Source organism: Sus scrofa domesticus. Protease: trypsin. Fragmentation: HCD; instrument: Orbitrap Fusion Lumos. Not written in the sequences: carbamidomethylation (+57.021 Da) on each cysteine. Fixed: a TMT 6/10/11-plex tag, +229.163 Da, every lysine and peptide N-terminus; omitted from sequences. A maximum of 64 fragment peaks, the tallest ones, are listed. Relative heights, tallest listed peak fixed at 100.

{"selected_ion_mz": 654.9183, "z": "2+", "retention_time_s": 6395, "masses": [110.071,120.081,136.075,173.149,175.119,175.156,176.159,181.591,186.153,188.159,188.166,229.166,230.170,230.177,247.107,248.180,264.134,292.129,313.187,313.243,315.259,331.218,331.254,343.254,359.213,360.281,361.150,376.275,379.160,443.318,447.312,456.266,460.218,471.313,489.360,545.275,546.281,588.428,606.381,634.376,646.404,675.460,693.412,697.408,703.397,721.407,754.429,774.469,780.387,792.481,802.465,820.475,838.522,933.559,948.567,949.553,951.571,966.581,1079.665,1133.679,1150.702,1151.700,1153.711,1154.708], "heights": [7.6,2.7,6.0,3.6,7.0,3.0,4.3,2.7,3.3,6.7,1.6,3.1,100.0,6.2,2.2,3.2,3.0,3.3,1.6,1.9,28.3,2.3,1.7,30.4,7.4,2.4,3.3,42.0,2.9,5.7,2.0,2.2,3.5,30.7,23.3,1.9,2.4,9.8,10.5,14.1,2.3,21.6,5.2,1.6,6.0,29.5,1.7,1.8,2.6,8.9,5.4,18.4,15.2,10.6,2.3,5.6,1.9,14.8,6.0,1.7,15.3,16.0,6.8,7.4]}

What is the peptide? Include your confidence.
IQYSVIK, high

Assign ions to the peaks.
  136.075 immonium Y
  230.170 tag ion
  264.134 internal-QY-CO
  292.129 internal-QY
  315.259 a1
  343.254 b1
  361.150 internal-QYS-H2O
  376.275 y1
  379.160 internal-QYS
  443.318 a2
  471.313 b2
  489.360 y2
  588.428 y3
  606.381 a3
  634.376 b3
  646.404 precursor-NH3++
  675.460 y4
  693.412 a4
  703.397 b4-H2O
  721.407 b4
  792.481 a5
  802.465 b5-H2O
  820.475 b5
  838.522 y5
  933.559 b6
  948.567 y6-H2O
  949.553 y6-NH3
  966.581 y6

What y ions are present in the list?
y1, y2, y3, y4, y5 and y6.

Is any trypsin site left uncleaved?
No, none.